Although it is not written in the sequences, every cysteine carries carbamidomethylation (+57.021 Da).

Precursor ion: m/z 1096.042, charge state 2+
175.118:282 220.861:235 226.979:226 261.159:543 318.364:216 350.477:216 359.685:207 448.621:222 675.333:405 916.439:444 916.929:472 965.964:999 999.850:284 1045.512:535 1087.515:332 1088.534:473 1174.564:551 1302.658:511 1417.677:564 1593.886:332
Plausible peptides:
1. FLVGEEVDKEELEEEIQR | very likely
Elemental formula: C95H151N23O36 | Calculated mass: 2190.0692 Da | Share of listed intensity explained: 64% | Bonds covered: 8 of 17 | Source protein: DNA-directed RNA polymerase subunit beta' (rpoC, O67763)
Peak identities: 175.118 = y1; 261.159 = b2; 675.333 = b6; 916.439 = y15 2+; 965.964 = y16 2+; 1045.512 = y8; 1087.515 = parent-NH3 2+; 1174.564 = y9; 1302.658 = y10; 1417.677 = y11

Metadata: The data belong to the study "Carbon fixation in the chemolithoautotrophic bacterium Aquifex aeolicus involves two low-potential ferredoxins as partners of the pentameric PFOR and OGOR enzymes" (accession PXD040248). The sample is from Aquifex aeolicus. Digestion enzyme: trypsin. Acquired on Q Exactive with HCD.